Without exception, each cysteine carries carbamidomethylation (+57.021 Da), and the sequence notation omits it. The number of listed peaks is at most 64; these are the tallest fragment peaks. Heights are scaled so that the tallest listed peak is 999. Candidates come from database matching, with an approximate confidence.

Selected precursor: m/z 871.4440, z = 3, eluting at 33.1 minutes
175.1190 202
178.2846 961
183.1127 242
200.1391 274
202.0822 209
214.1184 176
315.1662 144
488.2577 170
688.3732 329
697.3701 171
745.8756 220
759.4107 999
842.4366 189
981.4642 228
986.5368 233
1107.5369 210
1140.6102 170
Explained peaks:
mz,ion
175.1190,y_1
488.2577,y_5
688.3732,y_7
759.4107,y_8
986.5368,y_10
214.1184,b_2
315.1662,b_3
842.4366,b_7
1140.6102,y_12-64
1107.5369,b_11-17
Likeliest peptide: VNTIEERPGGAANVAM(ox)NIASLGANAR
Posterior probability: 0.90
Mods: oxidation on M16 | Calculated mass: 2611.3136 Da | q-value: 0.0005 | Protein's organism: Escherichia coli | Precursor neutral mass: 2611.310 Da

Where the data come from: The sample was taken from Escherichia coli. Anti-FLAG pulldown with TEV elution; sulfo-SDA crosslinking (50-1000 µM) with UV stimulation at 365 nm; LysC/trypsin digestion; Superdex peptide SEC fractionation; nanoLC on 50 cm EASY-Spray C18; Orbitrap Fusion Lumos DDA with HCD; xiSEARCH. The sample: run type: fraction series; strain: K12; material: affinity pull-down eluate from cell lysate; genotype: SPA-tagged nusG; treatment: anti-FLAG pull-down, bait NusG; extract: sulfo-SDA crosslinked tryptic peptides, peptide size exclusion fraction; fraction: SEC fraction 07. Proteins were proteolysed with trypsin. Acquisition instrument: Orbitrap Fusion Lumos.